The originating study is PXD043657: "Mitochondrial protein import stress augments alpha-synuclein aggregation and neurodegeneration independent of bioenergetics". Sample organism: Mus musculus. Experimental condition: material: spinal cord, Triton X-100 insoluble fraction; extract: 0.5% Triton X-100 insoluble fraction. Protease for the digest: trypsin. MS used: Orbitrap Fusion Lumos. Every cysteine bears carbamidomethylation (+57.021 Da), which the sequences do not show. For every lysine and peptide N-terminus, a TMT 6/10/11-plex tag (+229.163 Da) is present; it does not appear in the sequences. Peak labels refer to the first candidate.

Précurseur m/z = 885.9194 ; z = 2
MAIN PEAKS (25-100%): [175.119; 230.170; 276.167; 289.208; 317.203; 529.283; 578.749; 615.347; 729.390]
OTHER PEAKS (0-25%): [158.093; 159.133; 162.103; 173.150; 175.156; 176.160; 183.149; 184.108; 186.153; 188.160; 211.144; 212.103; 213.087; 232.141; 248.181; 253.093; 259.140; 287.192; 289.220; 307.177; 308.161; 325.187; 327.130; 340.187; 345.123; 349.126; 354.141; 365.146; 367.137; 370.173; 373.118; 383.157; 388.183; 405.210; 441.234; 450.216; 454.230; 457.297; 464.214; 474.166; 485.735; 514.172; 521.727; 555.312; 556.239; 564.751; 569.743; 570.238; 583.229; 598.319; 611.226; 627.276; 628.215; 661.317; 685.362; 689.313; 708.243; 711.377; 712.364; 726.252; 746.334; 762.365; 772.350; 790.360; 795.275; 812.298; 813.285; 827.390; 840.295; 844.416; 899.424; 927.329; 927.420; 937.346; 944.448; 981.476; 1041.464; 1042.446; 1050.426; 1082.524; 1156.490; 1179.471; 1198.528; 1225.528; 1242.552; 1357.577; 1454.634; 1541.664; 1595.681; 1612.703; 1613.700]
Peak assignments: y_1-NH3 = 158.093, y_1 = 175.119, int PL-CO = 183.149, int NP-CO = 184.108, int PL = 211.144, int NP = 212.103, int PD = 213.087, whole tag = 230.170, int HD = 253.093, y_2-NH3 = 259.140, y_2 = 276.167, a_1 = 289.208, b_1 = 317.203, int NPL = 325.187, int DNP = 327.130, int PLE = 340.187, int THD = 354.141, int HDN = 367.137, int PDC = 373.118, y_3-NH3 = 388.183, y_3 = 405.210, int PLET = 441.234, int NPLE = 454.230, b_6 2+ = 464.214, int PDCT = 474.166, int DCTH = 514.172, b_7 2+ = 521.727, b_3 = 529.283, b_8-H2O 2+ = 569.743, b_8-NH3 2+ = 570.238, b_8 2+ = 578.749, y_5-NH3 = 598.319, int PDCTH = 611.226, y_5 = 615.347, b_9 2+ = 627.276, a_4 = 661.317, b_4 = 689.313, y_6-H2O = 711.377, y_6-NH3 = 712.364, int PDCTHD = 726.252, y_6 = 729.390, a_5 = 762.365, b_5-H2O = 772.350, b_5 = 790.360, y_7-NH3 = 827.390, y_7 = 844.416, a_6 = 899.424, b_6 = 927.420, y_8 = 981.476, b_7 = 1042.446, y_9 = 1082.524, b_8 = 1156.490, y_10-NH3 = 1225.528, y_10 = 1242.552, y_11 = 1357.577, y_12 = 1454.634
Candidate sequences:
1. SPDCTHDNPLETR (prob. 99%)
PTMs: only the fixed ones
Monoisotopic mass: 1769.8206 Da
Matched intensity: 81%
Protein match: Sodium/potassium-transporting ATPase subunit alpha-3 (Atp1a3, Q6PIC6)
Precursor neutral mass: 1769.824 Da
Order taken from the database: none